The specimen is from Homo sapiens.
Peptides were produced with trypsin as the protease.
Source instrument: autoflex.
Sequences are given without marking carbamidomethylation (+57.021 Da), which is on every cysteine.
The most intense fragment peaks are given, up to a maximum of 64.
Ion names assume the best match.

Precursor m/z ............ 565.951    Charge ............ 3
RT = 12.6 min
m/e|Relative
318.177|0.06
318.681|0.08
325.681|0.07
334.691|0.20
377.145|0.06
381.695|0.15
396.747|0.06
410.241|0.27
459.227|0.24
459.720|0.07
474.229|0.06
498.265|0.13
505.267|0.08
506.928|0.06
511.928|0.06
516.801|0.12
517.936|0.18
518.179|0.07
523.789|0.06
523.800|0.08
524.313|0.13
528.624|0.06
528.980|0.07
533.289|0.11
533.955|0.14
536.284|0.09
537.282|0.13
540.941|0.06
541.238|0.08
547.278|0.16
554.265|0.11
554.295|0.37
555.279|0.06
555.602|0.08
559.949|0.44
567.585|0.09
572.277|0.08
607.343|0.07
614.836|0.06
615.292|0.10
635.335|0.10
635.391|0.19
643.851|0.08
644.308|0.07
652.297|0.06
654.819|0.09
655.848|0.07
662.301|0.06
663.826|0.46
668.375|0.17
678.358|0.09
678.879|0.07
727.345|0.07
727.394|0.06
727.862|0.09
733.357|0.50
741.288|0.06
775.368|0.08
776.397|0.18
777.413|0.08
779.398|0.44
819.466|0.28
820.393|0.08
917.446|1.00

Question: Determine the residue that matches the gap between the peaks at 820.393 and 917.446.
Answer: The match is proline (P): gap 97.053, residue mass 97.053.

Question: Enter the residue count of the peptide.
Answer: Residue count: 16.

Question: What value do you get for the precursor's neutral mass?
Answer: Computed: 1694.831 Da. Method: (m/z − 1.00728) × 3.

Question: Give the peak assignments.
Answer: 733.357 y6, 820.393 y7, 917.446 y8, 459.227 y8^2+, 615.292 y11^2+, 663.826 y12^2+, 727.862 y13^2+, 776.397 y14^2+, 517.936 y14^3+, 554.295 b6, 779.398 b8, 775.368 b15^2+, 410.241 y4-H3PO4, 635.391 y6-H3PO4, 819.466 y8-H3PO4, 614.836 y12-H3PO4^2+, 654.819 y12-H2O^2+, 678.879 y13-H3PO4^2+, 536.284 b6-H2O, 381.695 b8-NH3^2+, 533.289 prec-H3PO4^3+, 559.949 prec-H2O^3+

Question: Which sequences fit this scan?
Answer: GSPKPSPQPSPKPS[Phospho]PK - confident, 99%